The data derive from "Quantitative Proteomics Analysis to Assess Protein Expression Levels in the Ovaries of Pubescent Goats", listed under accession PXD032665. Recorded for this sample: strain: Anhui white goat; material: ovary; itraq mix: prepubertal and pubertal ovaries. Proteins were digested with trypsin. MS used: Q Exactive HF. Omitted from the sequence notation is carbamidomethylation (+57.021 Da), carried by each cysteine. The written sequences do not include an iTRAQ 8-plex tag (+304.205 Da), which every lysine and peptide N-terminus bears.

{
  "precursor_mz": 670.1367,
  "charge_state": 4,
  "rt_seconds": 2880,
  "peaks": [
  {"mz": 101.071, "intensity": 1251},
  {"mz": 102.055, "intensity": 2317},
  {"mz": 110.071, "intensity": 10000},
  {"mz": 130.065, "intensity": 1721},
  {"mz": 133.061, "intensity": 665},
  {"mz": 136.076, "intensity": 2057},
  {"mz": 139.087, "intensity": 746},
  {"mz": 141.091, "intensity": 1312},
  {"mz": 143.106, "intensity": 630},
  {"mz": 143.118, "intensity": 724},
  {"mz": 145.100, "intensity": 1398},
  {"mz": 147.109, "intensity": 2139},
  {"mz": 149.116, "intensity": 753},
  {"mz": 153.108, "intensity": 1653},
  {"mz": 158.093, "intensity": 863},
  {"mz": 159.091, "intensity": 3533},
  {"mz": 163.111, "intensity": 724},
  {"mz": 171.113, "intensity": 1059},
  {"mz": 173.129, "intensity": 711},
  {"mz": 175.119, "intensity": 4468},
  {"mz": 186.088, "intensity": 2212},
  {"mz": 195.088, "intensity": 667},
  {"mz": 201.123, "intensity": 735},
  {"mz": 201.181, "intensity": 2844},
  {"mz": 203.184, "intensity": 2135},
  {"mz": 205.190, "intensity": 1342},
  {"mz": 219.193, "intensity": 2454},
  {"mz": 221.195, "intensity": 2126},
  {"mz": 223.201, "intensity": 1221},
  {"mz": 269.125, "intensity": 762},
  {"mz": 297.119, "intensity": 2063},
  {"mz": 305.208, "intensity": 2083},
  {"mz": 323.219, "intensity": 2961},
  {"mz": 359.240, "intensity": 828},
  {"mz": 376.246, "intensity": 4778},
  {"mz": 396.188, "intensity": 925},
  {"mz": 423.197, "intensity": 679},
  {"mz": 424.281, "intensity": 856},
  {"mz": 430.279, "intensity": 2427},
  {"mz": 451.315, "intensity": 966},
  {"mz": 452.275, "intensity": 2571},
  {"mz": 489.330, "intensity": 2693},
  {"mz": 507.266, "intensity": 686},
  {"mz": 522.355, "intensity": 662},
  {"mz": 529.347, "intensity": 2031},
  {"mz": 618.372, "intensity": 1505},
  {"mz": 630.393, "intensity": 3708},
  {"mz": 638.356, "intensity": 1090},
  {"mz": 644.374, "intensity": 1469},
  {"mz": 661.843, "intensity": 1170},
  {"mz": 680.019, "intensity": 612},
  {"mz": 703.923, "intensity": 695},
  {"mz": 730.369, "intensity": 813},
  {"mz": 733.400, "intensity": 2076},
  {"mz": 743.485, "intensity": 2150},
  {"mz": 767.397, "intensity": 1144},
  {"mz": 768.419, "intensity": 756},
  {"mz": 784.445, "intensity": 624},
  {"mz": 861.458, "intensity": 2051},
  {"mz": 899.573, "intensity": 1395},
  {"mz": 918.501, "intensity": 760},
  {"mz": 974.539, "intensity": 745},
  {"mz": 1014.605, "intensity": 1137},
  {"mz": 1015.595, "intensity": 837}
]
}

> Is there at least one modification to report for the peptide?
Yes, record deamidation on N10.

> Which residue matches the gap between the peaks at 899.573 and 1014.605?
The residue mass of asparagine (N) with deamidation is 115.027, which matches the gap of 115.032.

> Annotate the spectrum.
b1	376.246
y1	175.119
y6	630.393
b2	489.330
y4	430.279
imm. E	102.055
y7	743.485
b4	733.400
b5	861.458
y5	529.347
b3	618.372
y9	899.573
imm. Q	101.071
y10	1014.605
y1-NH3	158.093
y3	359.240
b11 2+	918.501
b6	974.539
b7 2+	703.923

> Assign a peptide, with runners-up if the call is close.
AIEDQLKEQN(+0.98)GVLTVAALR
Estimated confidence: high, 98%

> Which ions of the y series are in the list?
y1, y3, y4, y5, y6, y7, y9 and y10.

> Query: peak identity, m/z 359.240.
That peak, m/z 359.240, is y3: the last 3 residues (ALR), charge 1+.